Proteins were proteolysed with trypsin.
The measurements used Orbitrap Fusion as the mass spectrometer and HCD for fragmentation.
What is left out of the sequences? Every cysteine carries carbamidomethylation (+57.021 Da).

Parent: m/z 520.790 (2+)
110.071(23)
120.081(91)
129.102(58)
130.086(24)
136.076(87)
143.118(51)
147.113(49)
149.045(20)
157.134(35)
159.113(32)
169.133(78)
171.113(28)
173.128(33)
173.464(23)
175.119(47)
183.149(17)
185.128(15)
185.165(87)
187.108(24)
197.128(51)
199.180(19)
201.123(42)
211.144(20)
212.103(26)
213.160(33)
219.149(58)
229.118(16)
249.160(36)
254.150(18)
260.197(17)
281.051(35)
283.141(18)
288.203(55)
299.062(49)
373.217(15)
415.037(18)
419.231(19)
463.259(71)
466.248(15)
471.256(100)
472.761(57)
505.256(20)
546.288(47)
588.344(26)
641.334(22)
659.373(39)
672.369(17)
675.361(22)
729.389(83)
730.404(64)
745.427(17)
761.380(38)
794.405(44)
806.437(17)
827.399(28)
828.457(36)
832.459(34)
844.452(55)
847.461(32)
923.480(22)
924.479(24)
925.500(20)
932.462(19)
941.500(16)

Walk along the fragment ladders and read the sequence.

The precursor is at m/z 520.790, its charge is 2+, and its neutral mass is 1039.565 Da.

We read the y series from the C-terminus, starting from water plus a proton (19.018):
y1 175.119: +156.101 = R
y2 288.203: +113.084 = L/I
y4 546.288: +258.085 = possibly E + E
y5 659.373: +113.085 = L/I
y6 730.404: +71.031 = A
y7 844.452: +114.048 = N
y8 941.500: +97.048 = P
How far from the last y ion to MH+? 99.07 = V

What the steps support is VPNAL[gap 258.085]LR; they leave the rest open. L is written for L/I.

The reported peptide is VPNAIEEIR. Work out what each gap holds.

The gap of 258.085 is EE, calculated 258.085.
Its calculated mass is 1039.566 Da, and the precursor gives 1039.565.

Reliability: 99%
Fragment annotation: a2 = 169.133, y1 = 175.119, b2 = 197.128, internal-PNA = 283.141, y2 = 288.203, y8(2+) = 471.256, y4 = 546.288, y5 = 659.373, y6 = 730.404, y7 = 844.452, y8-NH3 = 924.479, y8 = 941.500